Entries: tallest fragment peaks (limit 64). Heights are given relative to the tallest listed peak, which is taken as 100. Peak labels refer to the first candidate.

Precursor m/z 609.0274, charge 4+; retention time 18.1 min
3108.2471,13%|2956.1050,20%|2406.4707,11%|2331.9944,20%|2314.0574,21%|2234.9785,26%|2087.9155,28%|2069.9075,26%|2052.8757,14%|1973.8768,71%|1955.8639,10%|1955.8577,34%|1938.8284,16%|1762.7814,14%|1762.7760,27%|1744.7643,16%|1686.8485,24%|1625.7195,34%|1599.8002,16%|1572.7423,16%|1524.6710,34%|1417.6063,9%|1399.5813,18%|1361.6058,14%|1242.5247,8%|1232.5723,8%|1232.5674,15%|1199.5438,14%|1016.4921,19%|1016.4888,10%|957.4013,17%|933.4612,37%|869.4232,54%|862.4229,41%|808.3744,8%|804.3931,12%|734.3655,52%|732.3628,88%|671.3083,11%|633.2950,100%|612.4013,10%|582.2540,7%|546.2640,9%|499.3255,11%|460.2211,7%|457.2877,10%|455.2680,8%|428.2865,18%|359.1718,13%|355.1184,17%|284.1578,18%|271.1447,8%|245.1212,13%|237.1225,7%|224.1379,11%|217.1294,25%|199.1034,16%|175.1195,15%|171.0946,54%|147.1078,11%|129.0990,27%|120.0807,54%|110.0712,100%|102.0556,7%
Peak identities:
E immonium 102.0556
H immonium 110.0712
F immonium 120.0807
y1 175.1195
int PFN 359.1718
b4 460.2211
y4 546.2640
y5 633.2950
b6 671.3083
y6 732.3628
b7 808.3744
y7 869.4232
y8 1016.4921
y10 1232.5674
y11 1361.6058
b12-H2O 1399.5813
b12 1417.6063
y12 1524.6710
y13 1625.7195
y14-H2O 1744.7643
y14 1762.7760
y16-H2O 1955.8639
y16 1973.8768
y17-H2O 2069.9075
y17 2087.9155
y18 2234.9785
ID: TPFNPNHTYESEFHVSQNER (confident, 99%)
Mods: none | Calculated monoisotopic mass: 2432.0782 Da | Matched intensity: 54% | Bond coverage: 14 of 19 | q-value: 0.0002 | Precursor neutral mass: 2432.080 Da

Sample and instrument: Proteolytic enzyme: trypsin.